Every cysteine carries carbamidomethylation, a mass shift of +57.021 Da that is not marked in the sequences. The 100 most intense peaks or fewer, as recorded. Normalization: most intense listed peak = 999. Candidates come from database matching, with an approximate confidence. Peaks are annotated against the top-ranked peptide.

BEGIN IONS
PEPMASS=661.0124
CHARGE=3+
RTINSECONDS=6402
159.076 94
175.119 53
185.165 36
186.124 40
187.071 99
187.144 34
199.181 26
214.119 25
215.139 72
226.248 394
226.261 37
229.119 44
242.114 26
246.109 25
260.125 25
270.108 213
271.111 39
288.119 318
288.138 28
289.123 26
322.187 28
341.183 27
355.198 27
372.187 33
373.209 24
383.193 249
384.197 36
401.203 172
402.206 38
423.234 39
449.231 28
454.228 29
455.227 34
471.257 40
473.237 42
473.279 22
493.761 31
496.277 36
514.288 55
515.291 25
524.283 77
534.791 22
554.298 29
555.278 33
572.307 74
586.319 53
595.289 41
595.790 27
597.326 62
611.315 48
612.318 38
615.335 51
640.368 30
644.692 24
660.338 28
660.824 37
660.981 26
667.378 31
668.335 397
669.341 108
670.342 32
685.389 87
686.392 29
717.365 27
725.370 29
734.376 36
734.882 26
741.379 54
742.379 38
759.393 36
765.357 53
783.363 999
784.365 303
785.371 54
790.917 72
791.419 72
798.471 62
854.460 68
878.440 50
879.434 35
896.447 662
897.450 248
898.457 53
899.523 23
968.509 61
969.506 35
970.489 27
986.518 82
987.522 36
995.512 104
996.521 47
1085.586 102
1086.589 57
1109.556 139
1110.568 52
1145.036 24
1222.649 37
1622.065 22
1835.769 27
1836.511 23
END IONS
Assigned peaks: 175.119 y1; 322.187 y2; 423.234 y3; 524.283 y4; 611.315 y5; 668.335 y6; 783.363 y7; 896.447 y8; 995.512 y9; 1109.556 y10; 555.278 y10++; 1222.649 y11; 734.376 y14++; 790.917 y15++; 187.071 b2; 288.119 b3; 401.203 b4; 514.288 b5; 615.335 b6; 759.393 b8; 986.518 b10; 1085.586 b11; 765.357 y7-H2O; 878.440 y8-H2O; 725.370 y14-H2O++; 270.108 b3-H2O; 383.193 b4-H2O; 496.277 b5-H2O; 597.326 b6-H2O; 741.379 b8-H2O; 854.460 b9-H2O; 968.509 b10-H2O; 159.076 a2; 260.125 a3; 373.209 a4; 186.124 int(NV-CO); 187.144 int(TI-CO); 214.119 int(NV); 215.139 int(TI); 229.119 int(ID); 246.109 int(TGS); 372.187 int(GSLN); 271.111 b3-H2O 13C; 289.123 b3 13C; 384.197 b4-H2O 13C; 402.206 b4 13C; 515.291 b5 13C; 612.318 y5 13C; 669.341 y6 13C; 670.342 y6 13C2; 734.882 y14++ 13C; 742.379 b8-H2O 13C; 784.365 y7 13C; 785.371 y7 13C2; 791.419 y15++ 13C; 897.450 y8 13C; 898.457 y8 13C2; 969.506 b10-H2O 13C; 987.522 b10 13C; 996.521 y9 13C; 1086.589 b11 13C; 1110.568 y10 13C
Rank 1: DATIITGSLNVIDGSTTFR
ID confidence: 0.99
Other contenders: n/a
Modified residues: none; Formula: C85H141N23O31; Calculated mass: 1980.0164 Da; Precursor mass error: -0.5 ppm; Share of listed intensity explained: 79%; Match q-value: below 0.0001; Measured neutral mass: 1980.015 Da

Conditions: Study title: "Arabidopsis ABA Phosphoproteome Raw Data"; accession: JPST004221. The sample was taken from Arabidopsis thaliana. The sample: strain: Col-0; genotype: wild type; material: root; treatment: abscisic acid (ABA); dose: 50 µM; time: 0 min; extract: phosphopeptide enrichment (HAMMOC). Digest: trypsin. The mass spectrometer used was Q Exactive, with HCD as the fragmentation method.